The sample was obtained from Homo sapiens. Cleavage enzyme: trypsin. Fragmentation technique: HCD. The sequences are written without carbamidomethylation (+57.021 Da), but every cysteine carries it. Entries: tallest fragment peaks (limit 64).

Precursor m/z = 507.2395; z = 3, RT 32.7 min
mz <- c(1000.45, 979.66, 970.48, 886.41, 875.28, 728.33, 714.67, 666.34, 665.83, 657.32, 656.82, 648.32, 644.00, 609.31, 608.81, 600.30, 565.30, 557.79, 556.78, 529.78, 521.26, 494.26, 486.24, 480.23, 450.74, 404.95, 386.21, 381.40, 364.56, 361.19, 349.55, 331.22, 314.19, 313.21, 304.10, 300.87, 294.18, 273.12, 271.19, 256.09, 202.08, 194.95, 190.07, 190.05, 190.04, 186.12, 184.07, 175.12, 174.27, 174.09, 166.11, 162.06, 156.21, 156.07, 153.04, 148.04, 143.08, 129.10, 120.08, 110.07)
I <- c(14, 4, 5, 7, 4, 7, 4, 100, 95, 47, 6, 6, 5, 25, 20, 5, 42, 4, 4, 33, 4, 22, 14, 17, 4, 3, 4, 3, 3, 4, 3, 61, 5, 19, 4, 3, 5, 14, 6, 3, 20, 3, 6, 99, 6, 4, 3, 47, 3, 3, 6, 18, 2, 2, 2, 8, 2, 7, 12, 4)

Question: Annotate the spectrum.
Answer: 175.12 y1 +R; 331.22 y2 +R; 166.11 y2^2+; 494.26 y8^2+; 529.78 y9^2+ +A; 565.30 y10^2+ +A; 608.81 y11^2+ +S; 665.83 y12^2+ +N; 190.05 b1 +(+42.01)-M(+15.99); 304.10 b2 +N; 313.21 y2-H2O; 314.19 y2-NH3; 970.48 y8-NH3; 521.26 y9-NH3^2+; 556.78 y10-NH3^2+; 600.30 y11-NH3^2+; 656.82 y12-H2O^2+; 657.32 y12-NH3^2+; 162.06 a1; 143.08 int. AA; 174.09 int. NS-CO; 202.08 int. NS; 273.12 int. NSA; 110.07 imm(H); 120.08 imm(F); 609.31 y11^2+ M+1; 666.34 y12^2+ M+1

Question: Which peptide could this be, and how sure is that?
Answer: (+42.01)-M(+15.99)NSAAGFSHLDRR [99%]

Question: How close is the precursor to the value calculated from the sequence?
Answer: Calculation gives m/z 507.2405, hence an error of -2.0 ppm.

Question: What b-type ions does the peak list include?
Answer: b1 and b2.